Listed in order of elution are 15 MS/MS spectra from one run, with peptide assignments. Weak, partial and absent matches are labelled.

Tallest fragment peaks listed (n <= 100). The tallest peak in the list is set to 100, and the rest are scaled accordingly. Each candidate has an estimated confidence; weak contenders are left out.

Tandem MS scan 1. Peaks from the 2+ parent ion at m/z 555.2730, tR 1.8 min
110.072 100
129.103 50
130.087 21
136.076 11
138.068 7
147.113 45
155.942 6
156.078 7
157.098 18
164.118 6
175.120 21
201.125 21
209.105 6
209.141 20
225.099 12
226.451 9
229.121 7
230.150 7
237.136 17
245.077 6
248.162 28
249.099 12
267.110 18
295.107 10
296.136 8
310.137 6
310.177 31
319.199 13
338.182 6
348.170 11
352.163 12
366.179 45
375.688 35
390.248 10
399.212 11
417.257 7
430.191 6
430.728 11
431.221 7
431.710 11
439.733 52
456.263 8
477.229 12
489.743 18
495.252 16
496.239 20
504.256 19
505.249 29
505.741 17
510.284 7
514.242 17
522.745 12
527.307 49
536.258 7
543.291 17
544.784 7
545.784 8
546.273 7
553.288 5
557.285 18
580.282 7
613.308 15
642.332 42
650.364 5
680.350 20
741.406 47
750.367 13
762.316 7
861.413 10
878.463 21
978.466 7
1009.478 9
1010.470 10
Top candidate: VGGTN(+0.98)HSHATK
Probability: 95%
Neutral mass: 1108.531 Da
Peak labels: 110.072 [Imm-H], 129.103 [a2], 130.087 [y1-NH3], 147.113 [y1], 157.098 [b2], 230.150 [y2-H2O], 248.162 [y2], 296.136 [int SHA], 319.199 [y3], 430.191 [b5], 456.263 [y4], 477.229 [y9²⁺], 505.741 [y10²⁺], 543.291 [y5], 546.273 [parent-H2O²⁺], 680.350 [y6], 1010.470 [y10]

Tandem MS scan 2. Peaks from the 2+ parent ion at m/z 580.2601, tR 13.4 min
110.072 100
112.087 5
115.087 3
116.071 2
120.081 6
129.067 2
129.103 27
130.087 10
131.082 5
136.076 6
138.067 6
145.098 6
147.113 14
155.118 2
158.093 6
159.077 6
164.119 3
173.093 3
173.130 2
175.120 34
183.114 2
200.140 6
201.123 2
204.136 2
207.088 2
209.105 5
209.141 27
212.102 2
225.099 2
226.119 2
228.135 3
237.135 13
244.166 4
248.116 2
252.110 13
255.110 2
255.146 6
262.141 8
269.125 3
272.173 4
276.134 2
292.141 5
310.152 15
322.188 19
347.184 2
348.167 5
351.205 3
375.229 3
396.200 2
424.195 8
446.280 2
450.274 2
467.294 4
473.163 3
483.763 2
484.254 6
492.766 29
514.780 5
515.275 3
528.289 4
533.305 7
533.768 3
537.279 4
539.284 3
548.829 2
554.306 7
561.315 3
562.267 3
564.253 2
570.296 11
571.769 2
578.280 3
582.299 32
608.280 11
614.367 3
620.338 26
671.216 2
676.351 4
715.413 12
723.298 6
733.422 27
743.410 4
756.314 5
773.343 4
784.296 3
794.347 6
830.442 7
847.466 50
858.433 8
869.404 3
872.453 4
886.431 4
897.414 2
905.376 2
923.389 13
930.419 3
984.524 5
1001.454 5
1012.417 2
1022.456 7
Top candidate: HVEAN(+0.98)GNDFR
Probability: 95%
Neutral mass: 1158.506 Da
Peak labels: 110.072 [Imm-H], 112.087 [Imm-R-NH3], 120.081 [Imm-F], 158.093 [y1-NH3], 175.120 [y1], 209.141 [a2], 237.135 [b2], 322.188 [y2], 348.167 [b3-H2O], 608.280 [y5], 794.347 [y7], 905.376 [y8-H2O], 923.389 [y8], 1022.456 [y9]

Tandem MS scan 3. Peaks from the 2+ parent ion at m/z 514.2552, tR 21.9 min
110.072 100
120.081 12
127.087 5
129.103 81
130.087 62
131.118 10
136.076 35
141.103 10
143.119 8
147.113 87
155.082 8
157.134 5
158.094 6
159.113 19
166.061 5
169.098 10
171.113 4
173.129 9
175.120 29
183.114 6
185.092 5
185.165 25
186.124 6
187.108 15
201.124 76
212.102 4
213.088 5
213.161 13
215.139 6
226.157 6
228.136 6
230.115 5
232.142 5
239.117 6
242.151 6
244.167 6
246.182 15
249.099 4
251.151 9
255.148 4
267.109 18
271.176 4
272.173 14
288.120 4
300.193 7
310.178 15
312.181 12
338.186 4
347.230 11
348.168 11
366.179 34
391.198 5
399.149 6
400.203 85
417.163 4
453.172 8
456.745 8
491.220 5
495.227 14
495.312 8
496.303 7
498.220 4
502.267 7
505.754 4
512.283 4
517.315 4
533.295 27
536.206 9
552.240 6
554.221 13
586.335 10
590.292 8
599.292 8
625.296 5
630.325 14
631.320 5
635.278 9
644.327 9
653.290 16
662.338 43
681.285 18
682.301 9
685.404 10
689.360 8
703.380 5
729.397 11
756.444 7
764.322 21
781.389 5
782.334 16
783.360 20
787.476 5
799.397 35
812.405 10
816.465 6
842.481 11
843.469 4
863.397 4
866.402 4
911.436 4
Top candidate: DIHEGETVK
Probability: 99%
Neutral mass: 1026.496 Da
Peak labels: 110.072 [Imm-H], 129.103 [y1-H2O], 130.087 [y1-NH3], 147.113 [y1], 201.124 [a2], 239.117 [int HE-CO], 246.182 [y2], 249.099 [int HE-H2O], 251.151 [int IH], 267.109 [int HE], 288.120 [int GET], 338.186 [a3], 347.230 [y3], 348.168 [b3-H2O], 366.179 [b3], 391.198 [y7-H2O²⁺], 400.203 [y7²⁺], 417.163 [int EGET], 453.172 [int HEGE], 456.745 [y8²⁺], 533.295 [y5], 552.240 [b5], 644.327 [y6-H2O], 653.290 [a6], 662.338 [y6], 681.285 [b6], 764.322 [b7-H2O], 781.389 [y7-H2O], 782.334 [b7], 799.397 [y7], 863.397 [b8-H2O]

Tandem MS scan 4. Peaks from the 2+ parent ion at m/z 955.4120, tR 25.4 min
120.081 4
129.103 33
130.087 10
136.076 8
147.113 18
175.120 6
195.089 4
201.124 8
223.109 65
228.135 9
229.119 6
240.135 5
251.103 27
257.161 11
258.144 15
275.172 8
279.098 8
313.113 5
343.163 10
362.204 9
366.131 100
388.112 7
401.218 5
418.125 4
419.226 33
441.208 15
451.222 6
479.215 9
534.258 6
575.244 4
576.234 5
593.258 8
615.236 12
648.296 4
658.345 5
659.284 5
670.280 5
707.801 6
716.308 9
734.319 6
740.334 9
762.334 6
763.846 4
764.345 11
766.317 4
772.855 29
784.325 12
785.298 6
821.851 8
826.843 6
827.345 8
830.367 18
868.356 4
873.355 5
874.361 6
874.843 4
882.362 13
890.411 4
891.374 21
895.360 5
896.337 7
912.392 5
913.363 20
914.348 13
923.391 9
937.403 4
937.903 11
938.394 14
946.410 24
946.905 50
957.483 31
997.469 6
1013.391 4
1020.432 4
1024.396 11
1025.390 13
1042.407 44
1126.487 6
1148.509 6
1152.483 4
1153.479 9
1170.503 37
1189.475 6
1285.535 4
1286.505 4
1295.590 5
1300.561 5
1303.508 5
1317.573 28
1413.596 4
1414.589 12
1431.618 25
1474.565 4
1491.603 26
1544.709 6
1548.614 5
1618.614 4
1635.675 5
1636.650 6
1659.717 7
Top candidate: SYDLNFKEENNDGSQK with a sodium ion in place of a proton (+21.982 Da); the site is not settled
Probability: 90%
Neutral mass: 1908.809 Da
Peak labels: 120.081 [Imm-F], 129.103 [y1-H2O], 130.087 [y1-NH3], 136.076 [Imm-Y], 147.113 [y1], 201.124 [int DL-CO], 223.109 [a2], 228.135 [int LN], 229.119 [int DL], 251.103 [b2], 257.161 [y2-H2O], 258.144 [y2-NH3], 275.172 [y2], 279.098 [int YD], 343.163 [int DLN], 362.204 [y3], 366.131 [b3], 401.218 [y4-H2O], 419.226 [y4], 451.222 [a4], 479.215 [b4], 534.258 [y5], 575.244 [b5-H2O], 576.234 [b5-NH3], 593.258 [b5], 648.296 [y6], 659.284 [y11²⁺], 707.801 [y12-NH3²⁺], 716.308 [y12²⁺], 740.334 [b6], 762.334 [y7], 763.846 [y13-H2O²⁺], 764.345 [y13-NH3²⁺], 772.855 [y13²⁺], 821.851 [y14-NH3²⁺], 830.367 [y14²⁺], 873.355 [b15-H2O²⁺], 882.362 [b15²⁺], 895.360 [y8-H2O], 896.337 [y8-NH3], 913.363 [y8], 946.410 [parent-H2O²⁺], 946.905 [parent-NH3²⁺], 997.469 [b8], 1024.396 [y9-H2O], 1025.390 [y9-NH3], 1042.407 [y9], 1152.483 [y10-H2O], 1153.479 [y10-NH3], 1170.503 [y10], 1317.573 [y11], 1413.596 [y12-H2O], 1414.589 [y12-NH3], 1431.618 [y12], 1474.565 [b12-NH3], 1491.603 [b12], 1544.709 [y13], 1548.614 [b13], 1659.717 [y14]

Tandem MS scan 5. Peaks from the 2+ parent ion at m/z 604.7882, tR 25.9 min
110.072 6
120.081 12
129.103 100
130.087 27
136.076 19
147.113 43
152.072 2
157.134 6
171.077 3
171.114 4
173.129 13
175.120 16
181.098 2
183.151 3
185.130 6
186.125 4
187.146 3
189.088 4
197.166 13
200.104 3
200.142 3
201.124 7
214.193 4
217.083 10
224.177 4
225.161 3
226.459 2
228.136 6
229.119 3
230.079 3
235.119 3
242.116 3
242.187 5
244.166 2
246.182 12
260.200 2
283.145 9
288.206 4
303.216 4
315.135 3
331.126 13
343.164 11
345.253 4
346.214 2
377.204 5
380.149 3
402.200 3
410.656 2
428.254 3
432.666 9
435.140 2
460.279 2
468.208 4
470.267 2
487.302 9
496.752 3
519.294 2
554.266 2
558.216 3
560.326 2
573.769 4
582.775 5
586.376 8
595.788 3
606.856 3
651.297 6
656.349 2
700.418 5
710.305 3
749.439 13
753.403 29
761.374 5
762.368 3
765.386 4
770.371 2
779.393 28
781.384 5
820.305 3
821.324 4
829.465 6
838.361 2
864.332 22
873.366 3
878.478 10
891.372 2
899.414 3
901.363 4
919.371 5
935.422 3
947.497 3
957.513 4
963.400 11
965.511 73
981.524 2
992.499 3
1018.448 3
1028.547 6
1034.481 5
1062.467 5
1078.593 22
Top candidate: TDNVPAEDVVK with a sodium ion in place of a proton (+21.982 Da) (unlocalised)
Probability: 90%
Neutral mass: 1207.562 Da
Peak labels: 129.103 [y1-H2O], 130.087 [y1-NH3], 147.113 [y1], 189.088 [a2], 217.083 [b2], 246.182 [y2], 331.126 [b3], 345.253 [y3], 460.279 [y4], 496.752 [y9²⁺], 554.266 [y10²⁺], 595.788 [parent-H2O²⁺], 761.374 [y7-H2O], 762.368 [y7-NH3], 779.393 [y7], 864.332 [b8], 963.400 [b9], 992.499 [y9], 1034.481 [a10], 1062.467 [b10]

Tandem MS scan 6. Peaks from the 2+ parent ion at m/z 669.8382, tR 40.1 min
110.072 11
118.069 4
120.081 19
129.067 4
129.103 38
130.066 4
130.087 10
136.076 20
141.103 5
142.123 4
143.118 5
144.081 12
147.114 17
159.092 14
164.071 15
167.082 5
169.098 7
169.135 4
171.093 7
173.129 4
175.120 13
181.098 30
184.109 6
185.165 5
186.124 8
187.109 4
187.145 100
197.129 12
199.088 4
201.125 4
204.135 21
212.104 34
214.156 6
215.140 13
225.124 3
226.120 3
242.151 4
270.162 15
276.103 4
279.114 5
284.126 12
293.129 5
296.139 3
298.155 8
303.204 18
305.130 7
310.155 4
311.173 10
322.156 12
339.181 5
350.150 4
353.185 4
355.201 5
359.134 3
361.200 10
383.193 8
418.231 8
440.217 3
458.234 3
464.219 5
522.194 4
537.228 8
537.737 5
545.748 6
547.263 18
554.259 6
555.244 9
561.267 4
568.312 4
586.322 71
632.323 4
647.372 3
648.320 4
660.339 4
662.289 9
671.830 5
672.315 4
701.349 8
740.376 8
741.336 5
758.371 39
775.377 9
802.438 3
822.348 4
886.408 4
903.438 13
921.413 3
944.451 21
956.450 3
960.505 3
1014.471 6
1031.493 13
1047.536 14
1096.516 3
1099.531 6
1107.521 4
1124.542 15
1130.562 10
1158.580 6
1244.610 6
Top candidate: QLFSAMVANGDGK at M+1
Probability: 35%
Lower-ranked matches: RFGGFVADADVGK (confidence 10%); another sequence or form (confidence 55%)
Neutral mass: 1337.662 Da (M+1 peak)
Peak labels (first sequence): 120.081 [Imm-F], 129.103 [y1-H2O], 130.087 [y1-NH3], 147.114 [y1], 186.124 [y2-H2O], 187.109 [y2-NH3], 204.135 [y2], 214.156 [a2], 225.124 [b2-NH3], 242.151 [b2], 322.156 [y7-NH3²⁺], 561.267 [y6], 660.339 [y7], 1096.516 [y11]

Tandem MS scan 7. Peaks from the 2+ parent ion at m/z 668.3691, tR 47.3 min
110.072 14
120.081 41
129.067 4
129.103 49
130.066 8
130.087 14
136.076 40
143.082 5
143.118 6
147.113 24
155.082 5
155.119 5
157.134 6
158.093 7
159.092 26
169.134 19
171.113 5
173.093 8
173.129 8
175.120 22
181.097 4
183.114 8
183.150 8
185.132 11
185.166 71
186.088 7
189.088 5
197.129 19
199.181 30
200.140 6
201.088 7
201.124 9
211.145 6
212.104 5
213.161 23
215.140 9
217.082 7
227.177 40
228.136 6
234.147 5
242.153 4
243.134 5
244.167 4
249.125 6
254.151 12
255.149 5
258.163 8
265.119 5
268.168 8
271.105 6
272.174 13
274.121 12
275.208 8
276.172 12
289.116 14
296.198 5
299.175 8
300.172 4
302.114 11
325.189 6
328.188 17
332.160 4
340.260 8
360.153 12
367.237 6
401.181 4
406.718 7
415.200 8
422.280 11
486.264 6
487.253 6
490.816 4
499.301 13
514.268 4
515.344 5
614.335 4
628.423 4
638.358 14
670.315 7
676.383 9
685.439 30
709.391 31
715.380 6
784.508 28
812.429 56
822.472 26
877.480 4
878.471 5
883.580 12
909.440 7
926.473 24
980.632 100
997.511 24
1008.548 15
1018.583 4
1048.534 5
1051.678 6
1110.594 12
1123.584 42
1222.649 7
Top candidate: no confident match
Neutral mass: 1334.724 Da

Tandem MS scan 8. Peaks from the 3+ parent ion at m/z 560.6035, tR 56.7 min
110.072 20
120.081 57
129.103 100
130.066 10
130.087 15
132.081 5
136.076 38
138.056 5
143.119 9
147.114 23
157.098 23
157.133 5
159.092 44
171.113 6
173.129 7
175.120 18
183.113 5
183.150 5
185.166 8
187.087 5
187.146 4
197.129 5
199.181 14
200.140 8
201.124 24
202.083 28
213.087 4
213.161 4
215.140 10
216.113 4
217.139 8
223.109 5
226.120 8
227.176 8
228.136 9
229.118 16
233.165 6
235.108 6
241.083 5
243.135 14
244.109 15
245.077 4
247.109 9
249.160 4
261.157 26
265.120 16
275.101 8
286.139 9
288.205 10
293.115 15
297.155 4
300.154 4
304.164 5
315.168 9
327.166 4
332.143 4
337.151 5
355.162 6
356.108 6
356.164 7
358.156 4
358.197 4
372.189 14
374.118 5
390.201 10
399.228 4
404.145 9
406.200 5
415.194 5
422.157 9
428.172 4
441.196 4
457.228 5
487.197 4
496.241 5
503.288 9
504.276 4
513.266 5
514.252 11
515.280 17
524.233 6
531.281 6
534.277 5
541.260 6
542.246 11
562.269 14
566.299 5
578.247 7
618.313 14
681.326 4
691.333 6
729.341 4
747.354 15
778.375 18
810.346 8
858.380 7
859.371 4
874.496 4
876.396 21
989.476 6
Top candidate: GVEYELIEEDLQ(+0.98)NK
Probability: 85%
Lower-ranked matches: GVEYELIEEDLQN(+0.98)K (confidence 10%)
Neutral mass: 1678.789 Da
Peak labels (first sequence): 129.103 [a2], 130.087 [y1-NH3], 136.076 [Imm-Y], 147.114 [y1], 157.098 [b2], 187.087 [y3-NH3²⁺], 261.157 [y2], 286.139 [b3], 356.108 [int EED-H2O], 372.189 [y3-H2O], 374.118 [int EED], 390.201 [y3], 404.145 [int EYE-H2O], 406.200 [int YEL], 422.157 [int EYE], 503.288 [y4], 578.247 [b5], 618.313 [y5], 691.333 [b6], 729.341 [y6-H2O], 747.354 [y6], 858.380 [y7-H2O], 859.371 [y7-NH3], 876.396 [y7], 989.476 [y8]

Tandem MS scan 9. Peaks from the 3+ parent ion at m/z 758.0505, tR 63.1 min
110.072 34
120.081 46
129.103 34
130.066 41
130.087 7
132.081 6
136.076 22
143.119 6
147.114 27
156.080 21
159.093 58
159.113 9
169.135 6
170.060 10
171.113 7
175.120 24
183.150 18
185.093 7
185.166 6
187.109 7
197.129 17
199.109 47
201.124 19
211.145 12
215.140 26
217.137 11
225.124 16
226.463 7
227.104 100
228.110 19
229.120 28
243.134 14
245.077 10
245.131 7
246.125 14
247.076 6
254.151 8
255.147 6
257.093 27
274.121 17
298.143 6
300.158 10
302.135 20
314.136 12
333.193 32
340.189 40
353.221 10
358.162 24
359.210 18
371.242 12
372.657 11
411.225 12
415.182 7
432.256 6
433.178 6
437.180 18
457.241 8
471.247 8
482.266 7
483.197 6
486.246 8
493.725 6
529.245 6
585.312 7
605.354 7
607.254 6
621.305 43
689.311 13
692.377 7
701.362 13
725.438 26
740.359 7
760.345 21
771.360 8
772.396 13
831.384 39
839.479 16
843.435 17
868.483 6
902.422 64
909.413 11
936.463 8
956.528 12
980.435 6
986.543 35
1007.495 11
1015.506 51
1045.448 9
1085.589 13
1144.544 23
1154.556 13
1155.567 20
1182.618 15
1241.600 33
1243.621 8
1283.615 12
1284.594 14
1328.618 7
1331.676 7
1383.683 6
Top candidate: no reliable match
Neutral mass: 2271.130 Da

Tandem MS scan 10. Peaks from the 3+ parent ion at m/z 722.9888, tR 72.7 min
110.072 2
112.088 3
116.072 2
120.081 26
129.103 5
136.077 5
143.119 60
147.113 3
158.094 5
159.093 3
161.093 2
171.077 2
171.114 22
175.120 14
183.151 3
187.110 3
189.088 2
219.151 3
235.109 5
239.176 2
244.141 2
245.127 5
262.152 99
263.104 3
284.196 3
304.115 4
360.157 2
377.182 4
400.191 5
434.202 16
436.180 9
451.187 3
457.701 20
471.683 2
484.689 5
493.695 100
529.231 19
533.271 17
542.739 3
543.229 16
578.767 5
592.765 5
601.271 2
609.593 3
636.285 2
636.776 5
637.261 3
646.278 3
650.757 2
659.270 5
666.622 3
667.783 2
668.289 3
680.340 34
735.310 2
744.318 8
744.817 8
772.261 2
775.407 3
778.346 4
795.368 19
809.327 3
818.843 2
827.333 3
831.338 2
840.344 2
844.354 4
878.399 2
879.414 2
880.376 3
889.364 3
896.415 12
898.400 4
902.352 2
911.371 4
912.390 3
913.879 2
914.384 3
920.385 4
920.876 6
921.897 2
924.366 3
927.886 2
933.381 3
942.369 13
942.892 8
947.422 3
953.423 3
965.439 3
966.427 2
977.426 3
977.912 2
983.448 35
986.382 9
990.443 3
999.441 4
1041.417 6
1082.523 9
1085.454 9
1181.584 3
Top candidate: GILGFTEDDVVSTDFVGDSR and a calcium ion in place of two protons (+37.947 Da), position not fixed by the fragments
Probability: 90%
Neutral mass: 2165.945 Da
Peak labels: 112.088 [Imm-R-NH3], 120.081 [Imm-F], 143.119 [a2], 158.094 [y1-NH3], 161.093 [int ST-CO], 171.077 [int ST-H2O], 171.114 [b2], 175.120 [y1], 187.110 [int VS], 189.088 [int ST], 235.109 [int DF-CO], 244.141 [y2-H2O], 245.127 [y2-NH3], 262.152 [y2], 263.104 [int DF], 284.196 [b3], 304.115 [int STD], 360.157 [y3-NH3], 377.182 [y3], 434.202 [y4], 451.187 [int STDF], 533.271 [y5], 680.340 [y6], 778.346 [y7-NH3], 795.368 [y7], 831.338 [y15-H2O²⁺], 840.344 [y15²⁺], 878.399 [y8-H2O], 896.415 [y8], 913.879 [y16²⁺], 914.384 [y16²⁺ isotope], 933.381 [y17-H2O²⁺], 965.439 [y9-H2O], 966.427 [y9-NH3], 983.448 [y9], 986.382 [b9], 1082.523 [y10], 1085.454 [b10], 1181.584 [y11]

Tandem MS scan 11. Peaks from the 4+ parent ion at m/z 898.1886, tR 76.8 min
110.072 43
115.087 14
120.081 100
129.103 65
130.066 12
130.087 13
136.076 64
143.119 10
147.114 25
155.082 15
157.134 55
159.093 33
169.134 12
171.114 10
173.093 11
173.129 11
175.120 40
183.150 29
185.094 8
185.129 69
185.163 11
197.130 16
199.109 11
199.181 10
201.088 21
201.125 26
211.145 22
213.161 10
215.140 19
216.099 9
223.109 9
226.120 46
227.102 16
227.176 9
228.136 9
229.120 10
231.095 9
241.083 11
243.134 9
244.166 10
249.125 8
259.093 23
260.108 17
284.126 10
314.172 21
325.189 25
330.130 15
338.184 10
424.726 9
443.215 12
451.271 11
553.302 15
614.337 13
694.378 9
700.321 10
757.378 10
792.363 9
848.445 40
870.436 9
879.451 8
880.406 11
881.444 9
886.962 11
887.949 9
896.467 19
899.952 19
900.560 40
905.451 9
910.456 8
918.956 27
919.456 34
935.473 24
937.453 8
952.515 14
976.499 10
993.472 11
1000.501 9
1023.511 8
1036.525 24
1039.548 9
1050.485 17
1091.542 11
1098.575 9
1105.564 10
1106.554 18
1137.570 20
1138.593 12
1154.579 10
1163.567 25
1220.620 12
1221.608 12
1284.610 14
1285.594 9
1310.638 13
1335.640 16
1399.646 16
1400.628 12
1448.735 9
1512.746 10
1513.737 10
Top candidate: LAEEFGPEWAMQHIIPQVLDM(+15.99)TTSPHYLYR at M+1
Probability: 98%
Neutral mass: 3588.725 Da (M+1 peak)
Peak labels: 110.072 [Imm-H], 120.081 [Imm-F], 136.076 [Imm-Y], 157.134 [a2], 159.093 [Imm-W], 175.120 [y1], 185.129 [b2], 284.126 [int GPE], 314.172 [b3], 325.189 [int PQV], 330.130 [int AEE], 338.184 [y2], 424.726 [y6²⁺], 443.215 [b4], 451.271 [y3], 553.302 [int PQVLD], 614.337 [y4], 700.321 [y11²⁺], 848.445 [y6], 870.436 [y14²⁺], 886.962 [y15-CH4SO²⁺], 918.956 [y15²⁺], 919.456 [y15²⁺ isotope], 935.473 [y7], 1000.501 [y25³⁺], 1036.525 [y8], 1137.570 [y9], 1221.608 [y20-NH3²⁺], 1284.610 [y10], 1335.640 [y11-CH4SO], 1399.646 [y11]

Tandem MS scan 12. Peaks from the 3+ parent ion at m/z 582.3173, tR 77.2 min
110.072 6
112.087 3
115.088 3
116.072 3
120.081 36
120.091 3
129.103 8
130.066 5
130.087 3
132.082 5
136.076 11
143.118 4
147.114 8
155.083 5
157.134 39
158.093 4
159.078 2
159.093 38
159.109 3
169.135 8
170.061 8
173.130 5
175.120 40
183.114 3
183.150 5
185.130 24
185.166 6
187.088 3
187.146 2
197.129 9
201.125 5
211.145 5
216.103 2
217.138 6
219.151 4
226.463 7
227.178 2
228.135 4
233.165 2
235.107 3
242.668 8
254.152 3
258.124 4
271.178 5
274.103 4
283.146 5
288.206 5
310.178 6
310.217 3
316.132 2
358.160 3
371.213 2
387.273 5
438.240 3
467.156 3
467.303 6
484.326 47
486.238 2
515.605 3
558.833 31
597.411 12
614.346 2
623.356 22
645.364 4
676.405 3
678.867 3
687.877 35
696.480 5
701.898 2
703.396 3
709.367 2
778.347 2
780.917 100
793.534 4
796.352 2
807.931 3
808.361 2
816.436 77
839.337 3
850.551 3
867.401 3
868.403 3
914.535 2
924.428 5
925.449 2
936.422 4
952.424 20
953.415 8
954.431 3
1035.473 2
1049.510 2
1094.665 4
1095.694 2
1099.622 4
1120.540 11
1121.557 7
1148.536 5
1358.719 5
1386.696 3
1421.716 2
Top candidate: IAWEEPFGPVLPVIR with a sodium ion in place of a proton (+21.982 Da) (unlocalised)
Probability: 90%
Neutral mass: 1743.930 Da
Peak labels: 112.087 [Imm-R-NH3], 120.081 [Imm-F], 155.083 [int GP], 157.134 [a2], 158.093 [y1-NH3], 159.093 [Imm-W], 169.135 [int PV-CO], 175.120 [y1], 183.150 [int LP-CO], 185.130 [b2], 197.129 [int PV], 211.145 [int LP], 242.668 [y4²⁺], 254.152 [int GPV], 258.124 [int AW], 271.178 [y2-NH3], 288.206 [y2], 310.217 [int PVL], 316.132 [int WE], 371.213 [b3], 387.273 [y3], 467.156 [int WEE(+21.98)], 467.303 [y4-NH3], 484.326 [y4], 597.411 [y5], 614.346 [y11-H2O²⁺], 623.356 [y11²⁺], 678.867 [y12-H2O²⁺], 687.877 [y12²⁺], 696.480 [y6], 780.917 [y13²⁺], 793.534 [y7], 816.436 [y14²⁺], 850.551 [y8], 924.428 [a8], 952.424 [b8], 1148.536 [b10]

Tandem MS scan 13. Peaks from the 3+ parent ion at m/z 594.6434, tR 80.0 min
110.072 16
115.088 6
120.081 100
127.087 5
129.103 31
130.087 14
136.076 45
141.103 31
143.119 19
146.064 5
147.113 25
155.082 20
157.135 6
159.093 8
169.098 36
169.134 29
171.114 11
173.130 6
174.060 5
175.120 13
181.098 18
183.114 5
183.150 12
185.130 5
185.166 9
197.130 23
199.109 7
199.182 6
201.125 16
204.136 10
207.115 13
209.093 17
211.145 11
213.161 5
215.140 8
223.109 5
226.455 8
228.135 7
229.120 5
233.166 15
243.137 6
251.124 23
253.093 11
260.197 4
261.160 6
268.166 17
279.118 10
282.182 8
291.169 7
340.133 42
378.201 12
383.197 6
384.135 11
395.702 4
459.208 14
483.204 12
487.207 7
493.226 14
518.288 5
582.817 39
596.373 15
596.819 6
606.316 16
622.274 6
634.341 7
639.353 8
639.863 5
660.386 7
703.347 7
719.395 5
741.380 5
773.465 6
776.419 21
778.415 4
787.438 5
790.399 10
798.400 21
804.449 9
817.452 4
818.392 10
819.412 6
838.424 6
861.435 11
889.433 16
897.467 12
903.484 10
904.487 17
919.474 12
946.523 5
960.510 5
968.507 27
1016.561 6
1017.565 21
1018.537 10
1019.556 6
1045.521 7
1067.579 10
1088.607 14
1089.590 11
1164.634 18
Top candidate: unassigned
Neutral mass: 1780.908 Da

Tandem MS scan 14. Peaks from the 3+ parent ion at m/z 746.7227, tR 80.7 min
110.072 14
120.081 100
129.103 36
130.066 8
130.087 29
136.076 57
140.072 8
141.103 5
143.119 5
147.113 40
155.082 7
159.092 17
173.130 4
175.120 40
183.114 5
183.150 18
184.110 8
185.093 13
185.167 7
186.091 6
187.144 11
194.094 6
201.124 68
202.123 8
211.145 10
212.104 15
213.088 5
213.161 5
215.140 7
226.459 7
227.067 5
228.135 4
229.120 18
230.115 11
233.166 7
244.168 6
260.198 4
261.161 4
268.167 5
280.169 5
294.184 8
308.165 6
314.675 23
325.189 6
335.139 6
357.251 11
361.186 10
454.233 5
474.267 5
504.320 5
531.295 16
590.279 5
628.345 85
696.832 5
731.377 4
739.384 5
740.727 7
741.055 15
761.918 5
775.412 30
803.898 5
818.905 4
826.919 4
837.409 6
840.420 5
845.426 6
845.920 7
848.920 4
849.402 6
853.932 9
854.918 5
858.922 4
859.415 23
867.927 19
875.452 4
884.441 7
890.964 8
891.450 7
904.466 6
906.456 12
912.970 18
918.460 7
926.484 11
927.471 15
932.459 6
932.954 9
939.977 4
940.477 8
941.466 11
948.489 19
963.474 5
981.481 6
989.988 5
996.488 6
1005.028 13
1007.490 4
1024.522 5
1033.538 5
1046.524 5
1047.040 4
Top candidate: QTIAGMNPLSIQLVTEFPIK + a calcium ion in place of two protons (+37.947 Da) (site open)
Probability: 90%
Neutral mass: 2237.146 Da
Peak labels: 120.081 [Imm-F], 129.103 [y1-H2O], 130.087 [y1-NH3], 147.113 [y1], 212.104 [b2-H2O], 213.088 [b2-NH3], 230.115 [b2], 260.198 [y2], 325.189 [b3-H2O], 357.251 [y3], 454.233 [b5-NH3], 504.320 [y4], 740.727 [parent-H2O³⁺], 741.055 [parent-NH3³⁺], 761.918 [y13²⁺], 875.452 [y15-H2O²⁺], 912.970 [y16²⁺], 926.484 [b9], 939.977 [y17-NH3²⁺], 940.477 [y17-NH3²⁺ isotope], 948.489 [y17²⁺], 996.488 [b10-NH3], 1005.028 [y18²⁺], 1047.040 [y19-NH3²⁺]

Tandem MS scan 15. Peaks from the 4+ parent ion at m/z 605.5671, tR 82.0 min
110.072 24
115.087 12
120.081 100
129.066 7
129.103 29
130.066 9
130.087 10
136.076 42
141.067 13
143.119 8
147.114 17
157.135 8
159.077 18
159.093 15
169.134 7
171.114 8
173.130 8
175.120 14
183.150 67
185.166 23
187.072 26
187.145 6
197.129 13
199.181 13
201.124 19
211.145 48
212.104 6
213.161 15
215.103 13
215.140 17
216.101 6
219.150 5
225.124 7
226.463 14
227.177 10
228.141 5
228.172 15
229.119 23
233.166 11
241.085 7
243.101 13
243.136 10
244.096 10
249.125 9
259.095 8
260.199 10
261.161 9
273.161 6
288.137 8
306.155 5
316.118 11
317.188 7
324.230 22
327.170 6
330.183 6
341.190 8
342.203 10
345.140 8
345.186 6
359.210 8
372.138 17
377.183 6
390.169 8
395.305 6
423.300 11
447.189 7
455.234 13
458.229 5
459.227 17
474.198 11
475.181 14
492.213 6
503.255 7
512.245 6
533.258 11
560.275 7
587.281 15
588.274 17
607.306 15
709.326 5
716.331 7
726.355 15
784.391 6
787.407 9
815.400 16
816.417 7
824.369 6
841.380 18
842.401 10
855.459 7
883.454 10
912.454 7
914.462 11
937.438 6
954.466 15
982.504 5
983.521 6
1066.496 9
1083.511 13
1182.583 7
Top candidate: GEELFT(-18.01)GVVPILVELDGDVNGHK
Probability: 75%
Lower-ranked matches: another sequence or form (confidence 25%)
Neutral mass: 2418.239 Da
Peak labels: 110.072 [Imm-H], 120.081 [Imm-F], 129.103 [y1-H2O], 130.087 [y1-NH3], 147.114 [y1], 159.077 [a2], 187.072 [b2], 288.137 [int FT(-18.01)G], 316.118 [b3], 324.230 [int PIL], 341.190 [y3], 342.203 [int LVE], 423.300 [int VPIL], 455.234 [y4], 533.258 [y10-H2O²⁺], 709.326 [y7-NH3], 716.331 [b7], 726.355 [y7], 787.407 [a8], 815.400 [b8], 824.369 [y8-NH3], 841.380 [y8], 914.462 [b9], 937.438 [y9-NH3], 954.466 [y9], 1066.496 [y10-NH3], 1083.511 [y10], 1182.583 [y11]

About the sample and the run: Cleaved with trypsin. Fragmented using HCD.